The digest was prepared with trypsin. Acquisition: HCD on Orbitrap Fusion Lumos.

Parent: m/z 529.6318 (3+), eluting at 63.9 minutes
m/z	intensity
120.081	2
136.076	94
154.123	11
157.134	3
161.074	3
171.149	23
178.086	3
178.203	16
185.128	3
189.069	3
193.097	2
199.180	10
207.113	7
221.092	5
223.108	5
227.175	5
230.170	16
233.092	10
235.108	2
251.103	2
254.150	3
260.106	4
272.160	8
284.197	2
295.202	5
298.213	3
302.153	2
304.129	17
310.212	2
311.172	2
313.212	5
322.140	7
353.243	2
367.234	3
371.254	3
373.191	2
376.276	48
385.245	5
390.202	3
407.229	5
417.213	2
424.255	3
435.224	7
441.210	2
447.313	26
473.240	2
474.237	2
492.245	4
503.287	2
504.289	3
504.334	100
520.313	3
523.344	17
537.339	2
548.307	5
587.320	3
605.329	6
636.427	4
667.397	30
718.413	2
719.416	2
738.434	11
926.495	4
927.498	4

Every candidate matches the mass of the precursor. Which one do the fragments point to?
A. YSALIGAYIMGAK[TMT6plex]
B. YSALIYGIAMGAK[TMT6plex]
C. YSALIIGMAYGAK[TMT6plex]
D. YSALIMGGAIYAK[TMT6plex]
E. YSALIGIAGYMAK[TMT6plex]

Result: C, YSALIIGMAYGAK[TMT6plex].

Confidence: secure, 99%
Assigned peaks: 376.276 (y1), 447.313 (y2), 504.334 (y3), 667.397 (y4), 738.434 (y5), 926.495 (y7), 251.103 (b2), 322.140 (b3), 435.224 (b4), 548.307 (b5), 718.413 (b7), 233.092 (b2-H2O), 304.129 (b3-H2O), 417.213 (b4-H2O), 223.108 (a2), 407.229 (a4), 520.313 (a5), 157.134 (internal AL-CO), 161.074 (internal GM-CO), 185.128 (internal AL), 189.069 (internal GM), 193.097 (internal YG-CO), 199.180 (internal LI-CO), 207.113 (internal AY-CO), 221.092 (internal YG), 227.175 (internal LI), 235.108 (internal AY), 254.150 (internal SAL-H2O), 260.106 (internal GMA), 272.160 (internal SAL), 284.197 (internal IIG), 298.213 (internal ALI), 302.153 (internal IGM), 373.191 (internal IGMA), 385.245 (internal SALI), 136.076 (Y immonium), 230.170 (cleaved tag), 927.498 (y7+i)